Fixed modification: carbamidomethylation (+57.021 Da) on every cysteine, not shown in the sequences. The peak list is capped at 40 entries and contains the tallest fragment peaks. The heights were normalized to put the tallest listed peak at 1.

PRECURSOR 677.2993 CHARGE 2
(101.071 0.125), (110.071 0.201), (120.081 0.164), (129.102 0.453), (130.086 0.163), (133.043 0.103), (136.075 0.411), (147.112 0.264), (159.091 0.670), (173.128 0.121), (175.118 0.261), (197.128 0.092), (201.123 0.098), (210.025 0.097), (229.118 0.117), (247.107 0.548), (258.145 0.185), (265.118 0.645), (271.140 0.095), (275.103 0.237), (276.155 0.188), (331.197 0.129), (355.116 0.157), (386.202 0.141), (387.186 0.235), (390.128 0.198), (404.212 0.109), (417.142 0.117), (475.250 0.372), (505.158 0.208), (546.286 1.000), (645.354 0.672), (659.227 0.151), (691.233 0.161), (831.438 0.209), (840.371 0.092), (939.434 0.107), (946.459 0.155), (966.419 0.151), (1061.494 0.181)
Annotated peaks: y1 = 147.112 | y2 = 276.155 | y3 = 404.212 | y4 = 475.250 | y5 = 546.286 | y6 = 645.354 | y7 = 831.438 | y8 = 946.459 | y9 = 1061.494 | y1-H2O = 129.102 | y1-NH3 = 130.086 | y2-H2O = 258.145 | y3-H2O = 386.202 | y3-NH3 = 387.186 | b2-H2O = 275.103 | b3-H2O = 390.128 | b4-H2O = 505.158 | b5-H2O = 691.233 | a2 = 265.118 | AAQ internal = 271.140 | DDW internal = 417.142 | imm(Q) = 101.071 | imm(Y) = 136.075 | imm(W) = 159.091
Candidate peptides: {"EYDDWVAAQEK": "99%"}
Matched intensity: 74%
Bond coverage: 9 of 10
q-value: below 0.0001
Protein match: threonine--tRNA ligase (DPMN_048285, A0A9D4DAY6)
Position in protein: 45-55
Precursor neutral mass: 1352.584 Da

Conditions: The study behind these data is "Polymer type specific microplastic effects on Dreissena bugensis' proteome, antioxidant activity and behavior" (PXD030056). The biological material was derived from Dreissena rostriformis bugensis. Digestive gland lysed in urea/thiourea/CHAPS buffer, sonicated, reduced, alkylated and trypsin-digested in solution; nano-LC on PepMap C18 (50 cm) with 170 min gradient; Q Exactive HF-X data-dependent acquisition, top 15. Recorded for this sample: material: digestive gland. Digestion protease: trypsin. MS used: Q Exactive HF-X.